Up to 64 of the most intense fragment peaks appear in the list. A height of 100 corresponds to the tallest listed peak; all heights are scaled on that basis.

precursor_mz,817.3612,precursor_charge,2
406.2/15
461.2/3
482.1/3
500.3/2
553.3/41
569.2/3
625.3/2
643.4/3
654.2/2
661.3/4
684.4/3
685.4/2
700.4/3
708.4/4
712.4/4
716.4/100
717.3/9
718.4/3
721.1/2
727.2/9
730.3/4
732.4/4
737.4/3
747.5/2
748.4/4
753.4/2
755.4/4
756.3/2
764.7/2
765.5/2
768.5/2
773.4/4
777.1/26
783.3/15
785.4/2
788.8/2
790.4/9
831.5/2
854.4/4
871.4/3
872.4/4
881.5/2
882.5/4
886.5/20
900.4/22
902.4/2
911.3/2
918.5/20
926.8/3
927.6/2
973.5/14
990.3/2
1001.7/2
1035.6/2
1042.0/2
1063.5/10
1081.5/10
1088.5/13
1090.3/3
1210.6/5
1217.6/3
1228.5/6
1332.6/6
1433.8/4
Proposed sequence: SLTS[Formyl]EDSAVYFC[Carbamidomethyl]AR (prob. 80%); SLT[Formyl]SEDSAVYFC[Carbamidomethyl]AR (prob. 5%)
Same sequence; the site is what is uncertain.
Neutral mass: 1632.708 Da
What each peak is under the best match: {"406.2": "y3", "553.3": "y4", "643.4": "b6-H2O", "661.3": "b6", "716.4": "y5", "717.3": "y5 isotope", "730.3": "b7-H2O", "748.4": "b7", "886.5": "y7", "900.4": "b9-H2O", "918.5": "b9", "973.5": "y8", "1063.5": "b10-H2O", "1081.5": "b10", "1088.5": "y9", "1210.6": "b11-H2O", "1217.6": "y10", "1228.5": "b11", "1332.6": "y11", "1433.8": "y12"}

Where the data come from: The study covers Mus musculus and Rattus norvegicus. Recorded for this sample: material: brain membrane fraction; genotype: HA-CBLN1 knock-in; treatment: affinity purification with anti-HA-CBLN1; method: Orbitrap Elite, CID top10. The proteins were cleaved with trypsin. Fragment tolerance: 0.5 m/z.